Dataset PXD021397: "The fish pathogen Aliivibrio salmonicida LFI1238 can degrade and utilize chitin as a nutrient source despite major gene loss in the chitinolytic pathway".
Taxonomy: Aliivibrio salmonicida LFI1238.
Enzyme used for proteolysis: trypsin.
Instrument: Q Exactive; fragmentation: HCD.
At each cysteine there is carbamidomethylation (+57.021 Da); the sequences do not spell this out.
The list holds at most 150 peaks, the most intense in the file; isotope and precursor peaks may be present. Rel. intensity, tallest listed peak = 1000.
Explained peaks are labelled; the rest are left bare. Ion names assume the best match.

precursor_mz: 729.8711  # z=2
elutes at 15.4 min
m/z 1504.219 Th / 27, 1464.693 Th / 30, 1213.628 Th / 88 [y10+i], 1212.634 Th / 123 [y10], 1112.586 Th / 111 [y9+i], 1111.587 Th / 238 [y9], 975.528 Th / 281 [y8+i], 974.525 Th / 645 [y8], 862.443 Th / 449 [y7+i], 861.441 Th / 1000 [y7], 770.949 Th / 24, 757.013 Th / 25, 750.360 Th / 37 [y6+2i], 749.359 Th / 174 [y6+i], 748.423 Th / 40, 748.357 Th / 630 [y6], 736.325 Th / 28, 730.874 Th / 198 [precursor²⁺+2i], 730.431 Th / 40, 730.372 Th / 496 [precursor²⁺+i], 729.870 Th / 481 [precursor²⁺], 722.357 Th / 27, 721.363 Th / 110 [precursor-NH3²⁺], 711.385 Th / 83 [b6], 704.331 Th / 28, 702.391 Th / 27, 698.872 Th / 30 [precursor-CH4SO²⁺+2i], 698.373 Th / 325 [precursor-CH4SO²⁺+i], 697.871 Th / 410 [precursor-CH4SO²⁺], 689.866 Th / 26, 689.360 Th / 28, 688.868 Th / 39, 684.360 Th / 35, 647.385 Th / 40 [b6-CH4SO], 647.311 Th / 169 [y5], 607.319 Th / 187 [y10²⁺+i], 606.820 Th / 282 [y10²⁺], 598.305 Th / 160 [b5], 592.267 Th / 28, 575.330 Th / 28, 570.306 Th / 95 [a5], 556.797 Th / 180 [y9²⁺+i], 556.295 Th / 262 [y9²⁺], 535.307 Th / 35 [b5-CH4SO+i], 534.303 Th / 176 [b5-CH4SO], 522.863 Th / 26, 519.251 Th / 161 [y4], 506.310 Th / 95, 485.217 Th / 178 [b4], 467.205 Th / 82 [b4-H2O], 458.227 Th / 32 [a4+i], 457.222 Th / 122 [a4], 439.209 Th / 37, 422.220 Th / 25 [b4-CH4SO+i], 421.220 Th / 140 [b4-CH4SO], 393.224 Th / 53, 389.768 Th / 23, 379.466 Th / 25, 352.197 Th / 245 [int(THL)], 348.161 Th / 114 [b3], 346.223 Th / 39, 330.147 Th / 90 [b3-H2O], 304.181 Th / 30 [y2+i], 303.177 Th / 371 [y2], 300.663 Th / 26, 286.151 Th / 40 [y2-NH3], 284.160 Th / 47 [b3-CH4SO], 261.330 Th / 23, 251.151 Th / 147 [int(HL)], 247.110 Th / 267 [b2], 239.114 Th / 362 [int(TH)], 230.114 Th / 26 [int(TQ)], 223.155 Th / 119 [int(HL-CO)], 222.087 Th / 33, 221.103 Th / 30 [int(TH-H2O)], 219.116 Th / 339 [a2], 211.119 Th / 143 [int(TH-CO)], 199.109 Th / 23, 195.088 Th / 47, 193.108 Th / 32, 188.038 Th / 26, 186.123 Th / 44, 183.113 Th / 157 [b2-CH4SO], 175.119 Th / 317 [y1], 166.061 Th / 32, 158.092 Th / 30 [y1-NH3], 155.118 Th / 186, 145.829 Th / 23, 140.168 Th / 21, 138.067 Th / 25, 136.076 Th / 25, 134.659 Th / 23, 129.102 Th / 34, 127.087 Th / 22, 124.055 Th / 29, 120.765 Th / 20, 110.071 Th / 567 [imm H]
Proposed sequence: M(ox)VTHLLTQSEQR
Estimated probability: 99%
PTMs: oxidation on M1
Elemental formula: C60H103N19O21S
Mass error: -1.4 ppm
Bonds covered: 9 of 11
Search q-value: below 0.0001
From protein: Exported protein (VSAL_I2387, B6EJU0)
Protein's organism: Aliivibrio salmonicida
Neutral mass: 1457.728 Da